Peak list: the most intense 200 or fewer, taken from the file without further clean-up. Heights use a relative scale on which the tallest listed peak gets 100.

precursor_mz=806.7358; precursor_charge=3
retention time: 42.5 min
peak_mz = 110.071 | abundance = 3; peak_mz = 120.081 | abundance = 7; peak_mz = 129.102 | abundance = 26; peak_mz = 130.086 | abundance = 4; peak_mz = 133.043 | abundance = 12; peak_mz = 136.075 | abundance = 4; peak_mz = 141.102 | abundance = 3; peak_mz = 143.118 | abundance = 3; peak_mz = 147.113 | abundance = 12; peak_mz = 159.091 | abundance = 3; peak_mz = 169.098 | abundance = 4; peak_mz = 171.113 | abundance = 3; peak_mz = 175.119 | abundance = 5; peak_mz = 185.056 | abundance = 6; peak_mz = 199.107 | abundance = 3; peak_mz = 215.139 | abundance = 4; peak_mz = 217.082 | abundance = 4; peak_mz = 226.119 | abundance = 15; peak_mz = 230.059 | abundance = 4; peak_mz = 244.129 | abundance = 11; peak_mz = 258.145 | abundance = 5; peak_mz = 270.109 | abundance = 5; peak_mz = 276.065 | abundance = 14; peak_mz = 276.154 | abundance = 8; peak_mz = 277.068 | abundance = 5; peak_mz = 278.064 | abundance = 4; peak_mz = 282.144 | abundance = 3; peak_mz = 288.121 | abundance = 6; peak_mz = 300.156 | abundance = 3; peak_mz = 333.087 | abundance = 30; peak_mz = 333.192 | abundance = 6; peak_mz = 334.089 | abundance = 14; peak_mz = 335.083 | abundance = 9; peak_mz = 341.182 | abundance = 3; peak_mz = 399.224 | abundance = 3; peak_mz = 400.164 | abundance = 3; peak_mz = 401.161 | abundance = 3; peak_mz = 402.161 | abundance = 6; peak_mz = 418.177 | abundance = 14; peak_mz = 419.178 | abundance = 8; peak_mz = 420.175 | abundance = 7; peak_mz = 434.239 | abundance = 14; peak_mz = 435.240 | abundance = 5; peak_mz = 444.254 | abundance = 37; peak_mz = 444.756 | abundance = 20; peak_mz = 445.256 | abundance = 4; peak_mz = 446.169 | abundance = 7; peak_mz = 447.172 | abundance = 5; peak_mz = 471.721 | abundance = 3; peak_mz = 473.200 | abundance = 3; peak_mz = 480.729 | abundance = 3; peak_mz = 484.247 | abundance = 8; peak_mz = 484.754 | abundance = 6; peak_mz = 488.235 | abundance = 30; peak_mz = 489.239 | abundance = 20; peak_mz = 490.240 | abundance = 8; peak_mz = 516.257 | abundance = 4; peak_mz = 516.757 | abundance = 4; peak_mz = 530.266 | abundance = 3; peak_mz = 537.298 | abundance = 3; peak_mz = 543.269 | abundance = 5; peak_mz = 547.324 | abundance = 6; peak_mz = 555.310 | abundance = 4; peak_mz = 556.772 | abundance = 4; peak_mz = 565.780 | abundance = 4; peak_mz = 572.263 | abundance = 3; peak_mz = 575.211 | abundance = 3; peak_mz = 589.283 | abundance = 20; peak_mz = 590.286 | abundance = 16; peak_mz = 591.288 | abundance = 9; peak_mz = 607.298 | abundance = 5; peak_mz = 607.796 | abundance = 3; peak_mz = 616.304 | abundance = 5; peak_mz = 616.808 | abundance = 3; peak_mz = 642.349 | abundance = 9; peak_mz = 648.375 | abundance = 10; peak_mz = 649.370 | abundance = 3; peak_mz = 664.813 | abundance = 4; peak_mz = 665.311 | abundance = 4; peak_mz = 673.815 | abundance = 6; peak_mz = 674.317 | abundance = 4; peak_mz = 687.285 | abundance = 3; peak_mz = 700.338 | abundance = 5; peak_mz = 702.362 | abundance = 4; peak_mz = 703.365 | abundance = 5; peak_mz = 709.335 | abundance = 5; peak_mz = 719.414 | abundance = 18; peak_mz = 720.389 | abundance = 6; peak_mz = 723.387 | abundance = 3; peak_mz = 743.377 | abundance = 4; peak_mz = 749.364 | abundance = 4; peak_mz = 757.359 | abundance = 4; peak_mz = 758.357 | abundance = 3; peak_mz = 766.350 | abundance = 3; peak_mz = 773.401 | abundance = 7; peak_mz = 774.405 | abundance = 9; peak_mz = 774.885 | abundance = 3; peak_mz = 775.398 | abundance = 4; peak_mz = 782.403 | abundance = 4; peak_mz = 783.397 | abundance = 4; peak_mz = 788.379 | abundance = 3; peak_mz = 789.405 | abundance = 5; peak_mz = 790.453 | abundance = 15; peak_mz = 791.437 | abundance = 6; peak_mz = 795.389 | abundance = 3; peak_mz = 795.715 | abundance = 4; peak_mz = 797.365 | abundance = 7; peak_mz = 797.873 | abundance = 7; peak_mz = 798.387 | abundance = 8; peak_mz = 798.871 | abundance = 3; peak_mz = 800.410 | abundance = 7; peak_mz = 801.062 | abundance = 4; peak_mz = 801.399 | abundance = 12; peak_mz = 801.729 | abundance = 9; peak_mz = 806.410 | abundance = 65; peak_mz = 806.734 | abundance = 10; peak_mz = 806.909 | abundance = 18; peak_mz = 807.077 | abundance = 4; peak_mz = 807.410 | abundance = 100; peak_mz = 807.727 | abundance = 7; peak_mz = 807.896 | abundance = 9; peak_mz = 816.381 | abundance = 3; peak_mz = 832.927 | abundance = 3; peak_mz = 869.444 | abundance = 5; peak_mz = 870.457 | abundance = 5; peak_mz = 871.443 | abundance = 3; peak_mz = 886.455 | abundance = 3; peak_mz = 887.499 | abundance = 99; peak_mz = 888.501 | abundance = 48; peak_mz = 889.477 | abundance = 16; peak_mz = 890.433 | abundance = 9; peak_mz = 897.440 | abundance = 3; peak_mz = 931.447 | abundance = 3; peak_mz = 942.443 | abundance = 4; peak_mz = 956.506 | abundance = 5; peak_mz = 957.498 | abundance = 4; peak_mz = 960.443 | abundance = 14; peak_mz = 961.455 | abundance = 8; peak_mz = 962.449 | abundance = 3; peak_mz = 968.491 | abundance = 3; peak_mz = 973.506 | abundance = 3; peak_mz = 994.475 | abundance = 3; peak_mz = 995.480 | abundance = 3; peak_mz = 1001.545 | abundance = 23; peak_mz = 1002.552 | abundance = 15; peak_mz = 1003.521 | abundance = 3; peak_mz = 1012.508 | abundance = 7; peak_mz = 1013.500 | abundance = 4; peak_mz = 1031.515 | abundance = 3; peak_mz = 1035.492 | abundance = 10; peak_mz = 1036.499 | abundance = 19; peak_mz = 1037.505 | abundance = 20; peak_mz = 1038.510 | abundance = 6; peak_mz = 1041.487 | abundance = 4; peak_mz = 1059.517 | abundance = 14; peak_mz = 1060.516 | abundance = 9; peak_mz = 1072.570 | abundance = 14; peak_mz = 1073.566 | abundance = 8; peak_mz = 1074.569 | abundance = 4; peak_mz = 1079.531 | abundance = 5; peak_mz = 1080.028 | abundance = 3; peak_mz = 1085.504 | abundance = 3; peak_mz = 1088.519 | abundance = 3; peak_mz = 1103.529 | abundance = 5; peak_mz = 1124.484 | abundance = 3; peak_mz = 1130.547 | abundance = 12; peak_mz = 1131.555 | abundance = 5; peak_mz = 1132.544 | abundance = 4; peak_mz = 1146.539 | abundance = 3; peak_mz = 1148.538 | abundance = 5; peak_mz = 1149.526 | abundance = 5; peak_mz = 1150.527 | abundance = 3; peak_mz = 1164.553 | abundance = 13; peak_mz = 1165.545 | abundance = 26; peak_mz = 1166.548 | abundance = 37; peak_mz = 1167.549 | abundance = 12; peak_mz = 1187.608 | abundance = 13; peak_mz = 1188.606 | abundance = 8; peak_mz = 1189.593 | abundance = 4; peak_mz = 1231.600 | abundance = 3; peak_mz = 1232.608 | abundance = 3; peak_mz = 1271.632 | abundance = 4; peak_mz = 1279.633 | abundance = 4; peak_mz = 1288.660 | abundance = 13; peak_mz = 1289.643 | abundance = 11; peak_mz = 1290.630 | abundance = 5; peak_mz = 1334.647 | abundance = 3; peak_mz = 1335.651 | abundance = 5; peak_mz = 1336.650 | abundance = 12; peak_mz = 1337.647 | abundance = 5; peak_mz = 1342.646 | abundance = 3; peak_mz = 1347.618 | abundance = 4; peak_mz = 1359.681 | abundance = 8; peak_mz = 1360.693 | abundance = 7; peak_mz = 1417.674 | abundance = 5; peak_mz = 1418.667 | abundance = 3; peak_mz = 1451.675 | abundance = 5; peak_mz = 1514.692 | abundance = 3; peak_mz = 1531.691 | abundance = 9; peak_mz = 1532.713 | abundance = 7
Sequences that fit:
- DKPTTVGTC[Carbamidomethyl]VATDANPAATITWK: firm, 99%
Modified residues: carbamidomethylation on C9 | Share of listed intensity explained: 46% | Neutral mass: 2417.186 Da | Stretches of unproven order: D1-K2, G7-T8
Ions assigned: 129.102 (y(1)-18), 130.086 (y(1)-17), 133.043 (imm(C(cam))), 141.102 (PA-28 internal), 143.118 (VA-28 internal), 147.113 (y(1)), 159.091 (imm(W)), 169.098 (PA internal), 171.113 (VA internal), 199.107 (PT internal), 215.139 (TI internal), 217.082 (TD internal), 226.119 (b(2)-18), 244.129 (b(2)), 258.145 (TVG internal), 270.109 (ATD-18 internal), 282.144 (PTT-18 internal), 288.121 (ATD internal), 300.156 (PTT internal), 333.192 (y(2)), 341.182 (b(3)), 399.224 (PTTV internal), 402.161 (TDAN internal), 418.177 (VGTC[Carbamidomethyl] internal), 419.178 (VGTC[Carbamidomethyl] internal isotope), 434.239 (y(3)), 435.240 (y(3) isotope), 444.254 (y(8)^2), 444.756 (y(8)^2 isotope), 445.256 (y(8)^2 2nd isotope), 471.721 (b(9)-18^2), 480.729 (b(9)^2), 530.266 (b(10)^2), 543.269 (b(5)), 547.324 (y(4)), 555.310 (PAATIT internal), 556.772 (b(11)-18^2), 565.780 (b(11)^2), 607.298 (b(12)-18^2), 607.796 (b(12)-18^2 isotope), 616.304 (b(12)^2), 616.808 (b(12)^2 isotope), 642.349 (b(6)), 648.375 (y(5)), 664.813 (b(13)-18^2), 665.311 (b(13)-17^2), 673.815 (b(13)^2), 674.317 (b(13)^2 isotope), 700.338 (b(14)-18^2), 709.335 (b(14)^2), 719.414 (y(6)), 757.359 (b(15)-18^2), 766.350 (b(15)^2), 782.403 (b(8)-18), 790.453 (y(7)), 800.410 (b(8)), 801.062 (precursor-17^3), 801.399 (y(15)-17^2), 806.734 (precursor^3), 887.499 (y(8)), 888.501 (y(8) isotope), 942.443 (b(9)-18), 960.443 (b(9)), 961.455 (b(9) isotope), 1001.545 (y(9)), 1002.552 (y(9) isotope), 1031.515 (a(10)), 1041.487 (b(10)-18), 1059.517 (b(10)), 1060.516 (b(10) isotope), 1072.570 (y(10)), 1073.566 (y(10) isotope), 1074.569 (y(10) 2nd isotope), 1079.531 (y(21)-17^2), 1080.028 (y(21)-17^2 isotope), 1130.547 (b(11)), 1131.555 (b(11) isotope), 1187.608 (y(11)), 1188.606 (y(11) isotope), 1231.600 (b(12)), 1232.608 (b(12) isotope), 1271.632 (y(12)-17), 1288.660 (y(12)), 1342.646 (y(13)-17), 1359.681 (y(13)), 1360.693 (y(13) isotope), 1417.674 (b(14)), 1418.667 (b(14) isotope), 1514.692 (b(15)-17), 1531.691 (b(15))
Likely also present: C[Carbamidomethyl]DGIEFDAITPDEK, 2+, precursor 805.36. Ions: 276.065 (b(2)), 276.154 (y(2)), 333.087 (b(3)), 446.169 (b(4)), 488.235 (y(4)), 575.211 (b(5)), 589.283 (y(5)), 773.401 (y(7)), 1334.647 (y(12))

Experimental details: This sample is of Scophthalmus maximus origin. Recorded for this sample: material: liver lipid droplets; time: 48 hours post-injection; treatment: PBS injection (control). The digest was prepared with trypsin. Precursors were fragmented using HCD; instrument: Q Exactive HF.